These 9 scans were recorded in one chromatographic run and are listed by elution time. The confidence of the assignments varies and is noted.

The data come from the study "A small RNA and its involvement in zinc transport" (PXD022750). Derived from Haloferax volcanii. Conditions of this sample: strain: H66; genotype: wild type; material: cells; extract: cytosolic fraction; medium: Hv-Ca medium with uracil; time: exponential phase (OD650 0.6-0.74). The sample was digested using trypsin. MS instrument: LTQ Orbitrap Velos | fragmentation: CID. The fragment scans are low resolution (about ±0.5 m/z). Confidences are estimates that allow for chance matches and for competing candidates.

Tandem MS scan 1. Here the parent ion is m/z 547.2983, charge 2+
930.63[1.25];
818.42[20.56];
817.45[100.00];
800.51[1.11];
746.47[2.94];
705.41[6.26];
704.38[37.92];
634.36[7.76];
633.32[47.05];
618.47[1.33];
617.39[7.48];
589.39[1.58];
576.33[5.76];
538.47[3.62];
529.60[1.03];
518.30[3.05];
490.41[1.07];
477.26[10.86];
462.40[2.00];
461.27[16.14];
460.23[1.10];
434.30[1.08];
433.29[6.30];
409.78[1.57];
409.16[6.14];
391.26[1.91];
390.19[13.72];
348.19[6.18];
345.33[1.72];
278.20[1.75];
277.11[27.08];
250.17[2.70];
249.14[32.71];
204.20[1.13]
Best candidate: YIARELSLE
Estimated confidence: high, 95%
Precursor mass error: +0.5 ppm | Bonds covered: 2 of 8 | Protein: Transcription initiation factor IIB 2 (FQA18_20485, A0A558EWL2) | Protein's organism: Haloferax volcanii | Neutral mass: 1092.582 Da | Peptide ends: one end was not made by the enzyme
Identified fragments:
461.27  y(4)
817.45  y(7)
409.16  y(7)^2
277.11  b(2)
633.32  b(5)
249.14  a(2)
538.47  parent-H2O^2
462.40  y(4)+i
634.36  b(5)+i
818.42  y(7)+i

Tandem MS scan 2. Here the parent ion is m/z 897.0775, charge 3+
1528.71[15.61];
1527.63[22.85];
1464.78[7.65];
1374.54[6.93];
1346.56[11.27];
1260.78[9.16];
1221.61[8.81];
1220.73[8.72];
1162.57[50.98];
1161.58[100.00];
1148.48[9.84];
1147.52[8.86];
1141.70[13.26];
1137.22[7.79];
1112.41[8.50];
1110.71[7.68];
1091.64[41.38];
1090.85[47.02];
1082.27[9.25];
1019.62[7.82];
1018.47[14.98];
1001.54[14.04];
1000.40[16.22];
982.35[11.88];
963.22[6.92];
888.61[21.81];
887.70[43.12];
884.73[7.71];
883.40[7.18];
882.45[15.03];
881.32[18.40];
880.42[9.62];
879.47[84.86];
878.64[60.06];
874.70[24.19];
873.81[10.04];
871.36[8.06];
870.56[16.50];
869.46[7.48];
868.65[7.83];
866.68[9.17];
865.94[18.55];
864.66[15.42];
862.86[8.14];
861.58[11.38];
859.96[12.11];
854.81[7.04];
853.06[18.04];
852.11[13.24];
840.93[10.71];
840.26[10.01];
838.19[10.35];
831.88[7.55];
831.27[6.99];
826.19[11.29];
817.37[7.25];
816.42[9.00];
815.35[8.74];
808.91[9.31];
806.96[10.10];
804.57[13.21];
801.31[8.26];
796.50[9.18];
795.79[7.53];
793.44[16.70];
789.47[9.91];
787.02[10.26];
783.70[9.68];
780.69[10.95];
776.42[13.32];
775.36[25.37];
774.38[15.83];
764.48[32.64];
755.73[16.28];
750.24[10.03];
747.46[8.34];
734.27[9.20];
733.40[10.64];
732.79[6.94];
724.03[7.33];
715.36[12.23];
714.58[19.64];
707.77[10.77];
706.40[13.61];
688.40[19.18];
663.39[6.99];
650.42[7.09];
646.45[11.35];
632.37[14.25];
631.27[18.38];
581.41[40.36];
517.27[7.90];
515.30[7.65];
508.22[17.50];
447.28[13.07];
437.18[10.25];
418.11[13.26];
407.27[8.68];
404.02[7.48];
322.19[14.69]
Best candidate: YLKEDNEDEEYVPEGVEAATPYK via the M+1 peak
Estimated confidence: moderate, 70%
Runners-up: YLKEDN[+0.9840]EDEEYVPEGVEAATPYK (very low, 5%)
A deamidated peptide is hard to tell from a heavier isotope of the unmodified one.
Neutral mass: 2688.211 Da (M+1 peak)
Identified fragments for the first candidate:
407.27  y(3)
508.22  y(4)
650.42  y(6)
878.64  y(8)
1161.58  y(11)
581.41  y(11)^2
1260.78  y(12)
1527.63  b(12)
764.48  b(12)^2
1090.85  b(19)^2
1141.70  b(20)^2
517.27  b(4)-NH3
631.27  b(5)-H2O or y(12)^2
1162.57  y(11)+i
1528.71  b(12)+i

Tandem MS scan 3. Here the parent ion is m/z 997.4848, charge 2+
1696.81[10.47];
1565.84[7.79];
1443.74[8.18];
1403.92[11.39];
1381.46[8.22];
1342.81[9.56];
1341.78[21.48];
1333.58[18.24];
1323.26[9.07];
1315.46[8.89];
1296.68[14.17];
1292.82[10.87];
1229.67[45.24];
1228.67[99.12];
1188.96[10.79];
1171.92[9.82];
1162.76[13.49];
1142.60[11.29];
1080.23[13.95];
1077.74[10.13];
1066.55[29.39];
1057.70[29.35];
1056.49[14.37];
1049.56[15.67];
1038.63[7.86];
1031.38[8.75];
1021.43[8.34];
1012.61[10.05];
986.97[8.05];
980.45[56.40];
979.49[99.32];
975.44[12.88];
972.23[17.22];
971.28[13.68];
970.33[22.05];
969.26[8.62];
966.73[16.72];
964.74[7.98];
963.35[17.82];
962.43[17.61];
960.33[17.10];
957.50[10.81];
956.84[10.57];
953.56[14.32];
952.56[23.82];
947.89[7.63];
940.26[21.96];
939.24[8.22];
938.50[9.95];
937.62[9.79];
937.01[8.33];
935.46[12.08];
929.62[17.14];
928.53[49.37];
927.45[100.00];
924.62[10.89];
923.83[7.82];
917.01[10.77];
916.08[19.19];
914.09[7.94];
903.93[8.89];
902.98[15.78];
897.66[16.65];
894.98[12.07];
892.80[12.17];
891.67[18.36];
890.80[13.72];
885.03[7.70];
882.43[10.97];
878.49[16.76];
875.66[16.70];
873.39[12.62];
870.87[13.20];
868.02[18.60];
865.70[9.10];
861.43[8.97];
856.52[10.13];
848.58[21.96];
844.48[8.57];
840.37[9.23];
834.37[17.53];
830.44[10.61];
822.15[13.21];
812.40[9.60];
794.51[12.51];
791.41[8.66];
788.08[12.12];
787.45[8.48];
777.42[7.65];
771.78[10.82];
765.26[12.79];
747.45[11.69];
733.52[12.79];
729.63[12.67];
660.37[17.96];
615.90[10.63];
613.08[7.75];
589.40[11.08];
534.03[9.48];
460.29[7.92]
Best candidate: TSFQSTLGDEPGIAEELAK via the M+1 peak
Estimated confidence: high, 90%
Bonds covered: 9 of 18 | Protein: Type 2 DNA topoisomerase 6 subunit B (top6B, A0A8T5C032) | Protein's organism: Haloferax volcanii | Neutral mass: 1992.955 Da (M+1 peak)
Identified fragments:
460.29  y(4)
589.40  y(5)
660.37  y(6)
830.44  y(8)
927.45  y(9)
1056.49  y(10)
1228.67  y(12)
1341.78  y(13)
902.98  y(17)^2
1066.55  b(10)
1333.58  b(13)
747.45  b(7)-H2O
1049.56  b(10)-NH3
794.51  a(8)
937.62  b(9) or y(18)-H2O^2
928.53  y(9)+i
1229.67  y(12)+i
1342.81  y(13)+i

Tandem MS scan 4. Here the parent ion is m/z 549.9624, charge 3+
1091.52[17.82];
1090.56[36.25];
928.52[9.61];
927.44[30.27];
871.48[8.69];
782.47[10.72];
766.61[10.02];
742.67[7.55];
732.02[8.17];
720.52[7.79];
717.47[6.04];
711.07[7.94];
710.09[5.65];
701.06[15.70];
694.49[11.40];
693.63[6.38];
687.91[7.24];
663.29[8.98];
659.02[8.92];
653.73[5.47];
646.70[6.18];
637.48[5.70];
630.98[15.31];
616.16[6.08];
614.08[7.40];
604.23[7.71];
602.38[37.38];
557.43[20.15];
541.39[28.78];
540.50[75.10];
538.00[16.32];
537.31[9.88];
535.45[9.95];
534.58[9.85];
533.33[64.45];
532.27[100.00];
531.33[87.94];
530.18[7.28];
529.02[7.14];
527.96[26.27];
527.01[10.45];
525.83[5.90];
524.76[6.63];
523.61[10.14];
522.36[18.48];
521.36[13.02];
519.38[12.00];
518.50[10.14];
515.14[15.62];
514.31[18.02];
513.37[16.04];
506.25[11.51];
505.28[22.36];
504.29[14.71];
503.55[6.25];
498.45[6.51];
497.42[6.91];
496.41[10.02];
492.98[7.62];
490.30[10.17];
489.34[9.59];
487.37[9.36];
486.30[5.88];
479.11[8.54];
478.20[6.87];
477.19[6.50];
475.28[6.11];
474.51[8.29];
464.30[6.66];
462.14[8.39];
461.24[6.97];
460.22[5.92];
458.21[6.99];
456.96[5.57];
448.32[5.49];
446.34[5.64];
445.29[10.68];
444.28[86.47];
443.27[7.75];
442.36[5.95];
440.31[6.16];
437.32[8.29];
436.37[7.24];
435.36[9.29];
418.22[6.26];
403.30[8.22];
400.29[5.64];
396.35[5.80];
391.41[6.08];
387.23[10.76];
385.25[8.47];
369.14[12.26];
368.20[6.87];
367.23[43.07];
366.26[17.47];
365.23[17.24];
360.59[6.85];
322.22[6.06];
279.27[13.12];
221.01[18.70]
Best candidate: IAGVVGDDEAYIGIVR via the M+1 peak
Estimated confidence: very high, 99%
Bonds covered: 7 of 15 | Protein: IMP cyclohydrolase (purO, A0A8T5CWI1) | Protein's organism: Haloferax volcanii | Neutral mass: 1646.865 Da (M+1 peak)
Identified fragments:
387.23  y(3)
444.28  y(4)
557.43  y(5)
279.27  y(5)^2
720.52  y(6)
518.50  y(9)^2
732.02  y(14)^2
440.31  b(5)
927.44  b(10)
464.30  b(10)^2
1090.56  b(11)
602.38  b(12)^2
630.98  b(13)^2
445.29  y(4)+i
928.52  b(10)+i
1091.52  b(11)+i

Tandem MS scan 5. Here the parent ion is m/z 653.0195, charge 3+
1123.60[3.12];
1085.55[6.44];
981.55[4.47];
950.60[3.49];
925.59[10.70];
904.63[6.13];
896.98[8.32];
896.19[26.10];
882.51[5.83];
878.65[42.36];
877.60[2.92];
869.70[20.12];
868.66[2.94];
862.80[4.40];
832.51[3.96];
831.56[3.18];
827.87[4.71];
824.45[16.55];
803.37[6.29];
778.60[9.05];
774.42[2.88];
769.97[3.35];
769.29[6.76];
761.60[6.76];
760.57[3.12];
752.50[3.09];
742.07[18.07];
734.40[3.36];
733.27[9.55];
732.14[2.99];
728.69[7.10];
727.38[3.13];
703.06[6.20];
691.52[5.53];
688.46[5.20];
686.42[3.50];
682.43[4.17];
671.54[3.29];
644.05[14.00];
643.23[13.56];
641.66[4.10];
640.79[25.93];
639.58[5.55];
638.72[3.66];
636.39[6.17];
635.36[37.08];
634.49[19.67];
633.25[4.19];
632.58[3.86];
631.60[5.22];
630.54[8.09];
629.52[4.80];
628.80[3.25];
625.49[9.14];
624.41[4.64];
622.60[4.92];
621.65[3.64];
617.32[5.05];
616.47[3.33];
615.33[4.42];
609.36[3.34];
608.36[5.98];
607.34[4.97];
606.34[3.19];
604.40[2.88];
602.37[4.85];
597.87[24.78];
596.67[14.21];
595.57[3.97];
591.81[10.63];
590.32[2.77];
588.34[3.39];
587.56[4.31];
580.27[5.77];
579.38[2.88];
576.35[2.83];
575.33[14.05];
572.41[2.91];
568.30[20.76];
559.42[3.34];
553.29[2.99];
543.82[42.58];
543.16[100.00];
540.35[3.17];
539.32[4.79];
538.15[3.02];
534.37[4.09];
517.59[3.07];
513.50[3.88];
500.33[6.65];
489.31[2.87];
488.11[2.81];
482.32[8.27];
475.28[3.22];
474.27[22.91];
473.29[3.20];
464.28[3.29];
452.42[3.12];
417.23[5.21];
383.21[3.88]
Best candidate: TVTVVDPGLVATDLTGGQGR via the M+1 peak
Estimated confidence: very high, 99%
Bonds covered: 10 of 19 | Neutral mass: 1956.037 Da (M+1 peak)
Identified fragments:
417.23  y(4)
474.27  y(5)
575.33  y(6)
688.46  y(7)
803.37  y(8)
778.60  y(16)^2
878.65  y(18)^2
500.33  b(5)
615.33  b(6)
981.55  b(10)
742.07  b(15)^2
869.70  y(18)-H2O^2
568.30  b(12)-H2O^2
482.32  b(5)-H2O or b(10)-H2O^2
475.28  y(5)+i
576.35  y(6)+i

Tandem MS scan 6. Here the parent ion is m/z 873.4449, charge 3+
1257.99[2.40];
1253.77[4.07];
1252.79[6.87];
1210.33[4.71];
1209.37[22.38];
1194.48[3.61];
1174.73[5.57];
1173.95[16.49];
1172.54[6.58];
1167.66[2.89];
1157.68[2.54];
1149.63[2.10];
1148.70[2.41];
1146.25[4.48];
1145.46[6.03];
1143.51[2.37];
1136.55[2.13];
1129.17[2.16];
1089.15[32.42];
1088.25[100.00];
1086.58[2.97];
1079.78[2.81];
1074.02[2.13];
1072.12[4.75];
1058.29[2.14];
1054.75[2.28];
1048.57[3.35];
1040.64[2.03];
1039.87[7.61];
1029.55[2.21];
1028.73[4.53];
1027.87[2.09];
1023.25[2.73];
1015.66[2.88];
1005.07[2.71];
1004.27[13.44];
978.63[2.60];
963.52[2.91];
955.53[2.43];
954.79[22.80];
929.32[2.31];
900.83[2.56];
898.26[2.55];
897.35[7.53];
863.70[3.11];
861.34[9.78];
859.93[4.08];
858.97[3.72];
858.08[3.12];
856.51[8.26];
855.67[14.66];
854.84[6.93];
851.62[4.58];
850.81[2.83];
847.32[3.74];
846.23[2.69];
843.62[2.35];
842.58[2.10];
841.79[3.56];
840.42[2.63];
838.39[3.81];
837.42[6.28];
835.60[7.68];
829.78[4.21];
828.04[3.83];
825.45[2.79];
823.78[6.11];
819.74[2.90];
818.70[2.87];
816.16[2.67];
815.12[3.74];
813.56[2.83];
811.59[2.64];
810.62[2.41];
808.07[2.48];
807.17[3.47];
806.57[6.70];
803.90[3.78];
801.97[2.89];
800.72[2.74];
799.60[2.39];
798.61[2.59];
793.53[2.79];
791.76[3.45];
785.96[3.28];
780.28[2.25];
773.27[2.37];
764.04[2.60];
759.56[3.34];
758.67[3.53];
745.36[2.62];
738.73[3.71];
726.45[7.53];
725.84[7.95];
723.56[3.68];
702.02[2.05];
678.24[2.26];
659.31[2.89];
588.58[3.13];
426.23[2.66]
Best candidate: ISAGNPAVDFEADTGRVETVVVDQK via the M+1 peak
Estimated confidence: high, 95%
Bonds covered: 6 of 24 | Neutral mass: 2617.313 Da (M+1 peak)
Identified fragments:
954.79  y(17)^2
1004.27  y(18)^2
1088.25  y(20)^2
1173.95  y(22)^2
1209.37  y(23)^2
825.45  b(9)

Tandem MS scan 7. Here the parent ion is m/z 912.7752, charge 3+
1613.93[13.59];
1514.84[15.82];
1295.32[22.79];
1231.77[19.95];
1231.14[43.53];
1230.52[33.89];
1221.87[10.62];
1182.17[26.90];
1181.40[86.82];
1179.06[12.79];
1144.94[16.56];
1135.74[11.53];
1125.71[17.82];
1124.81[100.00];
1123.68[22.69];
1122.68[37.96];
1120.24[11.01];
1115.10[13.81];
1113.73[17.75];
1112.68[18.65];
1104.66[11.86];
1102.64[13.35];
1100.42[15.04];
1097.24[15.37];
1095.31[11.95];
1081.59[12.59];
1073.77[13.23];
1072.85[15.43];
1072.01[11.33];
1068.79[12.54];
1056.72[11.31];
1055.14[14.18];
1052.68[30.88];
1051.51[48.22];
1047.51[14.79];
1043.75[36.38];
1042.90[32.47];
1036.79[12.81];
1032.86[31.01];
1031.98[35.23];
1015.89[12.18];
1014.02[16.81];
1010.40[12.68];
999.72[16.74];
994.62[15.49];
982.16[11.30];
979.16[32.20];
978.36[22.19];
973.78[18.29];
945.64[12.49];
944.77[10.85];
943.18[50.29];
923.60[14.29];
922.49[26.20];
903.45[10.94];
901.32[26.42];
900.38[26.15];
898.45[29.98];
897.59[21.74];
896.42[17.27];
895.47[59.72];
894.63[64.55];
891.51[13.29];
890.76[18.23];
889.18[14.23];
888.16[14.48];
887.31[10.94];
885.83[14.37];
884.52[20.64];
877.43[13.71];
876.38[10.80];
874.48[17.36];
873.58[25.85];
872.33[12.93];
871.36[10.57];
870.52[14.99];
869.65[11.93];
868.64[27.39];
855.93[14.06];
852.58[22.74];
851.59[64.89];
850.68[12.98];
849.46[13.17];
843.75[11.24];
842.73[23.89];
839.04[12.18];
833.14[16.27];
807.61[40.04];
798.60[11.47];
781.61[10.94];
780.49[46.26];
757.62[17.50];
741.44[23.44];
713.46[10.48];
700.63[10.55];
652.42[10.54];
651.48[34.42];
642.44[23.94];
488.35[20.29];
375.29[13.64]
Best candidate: LDADGAVVEEIDTDAVAEAAEYLVEK via the M+1 peak
Estimated confidence: very high, 99%
Bonds covered: 16 of 25 | Protein: Hydantoinase/oxoprolinase family protein (JK351_17785, A0A8T5D6F5) | Protein's organism: Haloferax volcanii | Neutral mass: 2735.304 Da (M+1 peak)
Identified fragments:
375.29  y(3)
488.35  y(4)
651.48  y(5)
780.49  y(6)
851.59  y(7)
922.49  y(8)
1051.51  y(9)
1122.68  y(10)
1047.51  y(19)^2
1097.24  y(20)^2
642.44  b(7)
741.44  b(8)
870.52  b(9)
1112.68  b(11)
1514.84  b(15)
807.61  b(16)^2
943.18  b(19)^2
1042.90  b(21)^2
1124.81  b(22)^2
1181.40  b(23)^2
1230.52  b(24)^2
1295.32  b(25)^2
1104.66  y(10)-H2O
798.60  b(16)-H2O^2
713.46  a(8) or b(14)-H2O^2
652.42  y(5)+i
781.61  y(6)+i
852.58  y(7)+i
871.36  b(9)+i
923.60  y(8)+i
1052.68  y(9)+i
1123.68  y(10)+i

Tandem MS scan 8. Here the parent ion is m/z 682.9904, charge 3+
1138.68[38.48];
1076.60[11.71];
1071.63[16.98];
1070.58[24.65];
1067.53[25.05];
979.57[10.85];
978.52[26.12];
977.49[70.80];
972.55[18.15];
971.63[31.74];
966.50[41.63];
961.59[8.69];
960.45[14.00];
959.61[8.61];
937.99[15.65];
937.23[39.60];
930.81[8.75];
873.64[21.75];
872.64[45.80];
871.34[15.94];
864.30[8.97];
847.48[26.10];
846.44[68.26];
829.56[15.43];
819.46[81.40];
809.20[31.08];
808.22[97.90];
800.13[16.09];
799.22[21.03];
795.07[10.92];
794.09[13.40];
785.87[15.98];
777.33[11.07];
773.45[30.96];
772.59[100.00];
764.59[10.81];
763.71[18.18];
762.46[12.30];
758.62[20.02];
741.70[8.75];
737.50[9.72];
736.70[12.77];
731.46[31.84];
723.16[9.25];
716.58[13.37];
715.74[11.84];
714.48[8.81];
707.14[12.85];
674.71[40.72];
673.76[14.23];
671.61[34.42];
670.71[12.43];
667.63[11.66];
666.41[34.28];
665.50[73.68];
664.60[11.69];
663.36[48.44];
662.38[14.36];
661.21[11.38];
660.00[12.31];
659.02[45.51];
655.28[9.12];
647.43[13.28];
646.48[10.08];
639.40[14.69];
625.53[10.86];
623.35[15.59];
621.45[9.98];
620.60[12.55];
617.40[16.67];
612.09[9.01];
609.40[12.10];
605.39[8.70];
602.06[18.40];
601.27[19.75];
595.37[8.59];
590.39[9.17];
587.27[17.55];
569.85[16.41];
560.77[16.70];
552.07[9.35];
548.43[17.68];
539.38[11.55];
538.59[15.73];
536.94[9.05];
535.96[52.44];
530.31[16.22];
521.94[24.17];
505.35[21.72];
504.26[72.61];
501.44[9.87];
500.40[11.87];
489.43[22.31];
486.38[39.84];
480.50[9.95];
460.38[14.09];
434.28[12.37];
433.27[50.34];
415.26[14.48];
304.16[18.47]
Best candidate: GK[+14.0157]GGFEFAYVMDNLAEER
Estimated confidence: low, 55%
Runners-up: GKGGFE[+14.0157]FAYVMDNLAEER (very low, 30%)
The fragments leave the site open.
Neutral mass: 2045.949 Da
Identified fragments for the first candidate:
304.16  y(2)
433.27  y(3)
504.26  y(4)
617.40  y(5)
731.46  y(6)
846.44  y(7)
977.49  y(8)
1076.60  y(9)
620.60  y(10)^2
794.09  y(13)^2
590.39  b(6)
971.63  b(9)
486.38  b(9)^2
1070.58  b(10)
535.96  b(10)^2
601.27  b(11)^2
659.02  b(12)^2
772.59  b(14)^2
808.22  b(15)^2
872.64  b(16)^2
937.23  b(17)^2
415.26  y(3)-H2O
960.45  y(8)-NH3
434.28  y(3)+i
505.35  y(4)+i
847.48  y(7)+i
961.59  y(8)-NH3+i
972.55  b(9)+i
978.52  y(8)+i
1071.63  b(10)+i

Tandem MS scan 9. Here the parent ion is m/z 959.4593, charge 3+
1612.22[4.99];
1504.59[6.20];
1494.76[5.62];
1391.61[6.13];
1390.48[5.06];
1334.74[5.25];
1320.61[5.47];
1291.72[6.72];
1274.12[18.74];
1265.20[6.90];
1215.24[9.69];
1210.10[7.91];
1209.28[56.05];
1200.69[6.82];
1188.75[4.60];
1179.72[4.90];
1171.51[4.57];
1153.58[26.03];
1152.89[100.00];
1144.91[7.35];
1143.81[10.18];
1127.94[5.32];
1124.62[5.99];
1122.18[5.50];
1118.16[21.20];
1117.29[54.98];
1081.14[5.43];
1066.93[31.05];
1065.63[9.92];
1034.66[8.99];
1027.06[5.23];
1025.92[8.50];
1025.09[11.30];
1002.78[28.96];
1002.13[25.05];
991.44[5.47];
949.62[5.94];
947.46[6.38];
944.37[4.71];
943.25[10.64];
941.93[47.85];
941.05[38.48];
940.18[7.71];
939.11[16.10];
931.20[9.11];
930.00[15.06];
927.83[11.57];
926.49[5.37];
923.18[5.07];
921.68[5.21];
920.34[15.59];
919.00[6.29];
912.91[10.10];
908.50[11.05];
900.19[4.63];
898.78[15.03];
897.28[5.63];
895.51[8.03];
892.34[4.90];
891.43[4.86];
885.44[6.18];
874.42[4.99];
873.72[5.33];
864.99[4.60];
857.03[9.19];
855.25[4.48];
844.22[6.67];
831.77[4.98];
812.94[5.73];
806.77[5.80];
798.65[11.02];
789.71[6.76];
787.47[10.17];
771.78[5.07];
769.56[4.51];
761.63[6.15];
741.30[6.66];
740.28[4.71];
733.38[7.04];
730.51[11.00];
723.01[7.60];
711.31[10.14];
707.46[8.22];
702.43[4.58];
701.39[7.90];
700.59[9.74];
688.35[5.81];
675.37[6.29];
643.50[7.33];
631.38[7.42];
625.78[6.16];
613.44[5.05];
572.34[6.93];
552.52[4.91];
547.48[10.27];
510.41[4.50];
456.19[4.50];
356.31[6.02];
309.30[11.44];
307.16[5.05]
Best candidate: TDLEIATEYANLADEELREEFFTR via the M+1 peak
Estimated confidence: very low, 30%
Runners-up: TDLEIATEYAN[+0.9840]LADEELREEFFTR (very low, 5%)
Neutral mass: 2875.356 Da (M+1 peak)
Identified fragments for the first candidate:
920.34  y(15)^2
1002.13  y(16)^2
1066.93  y(17)^2
1117.29  y(18)^2
1152.89  y(19)^2
1209.28  y(20)^2
572.34  b(5)
643.50  b(6)
1334.74  b(12)
1153.58  b(20)^2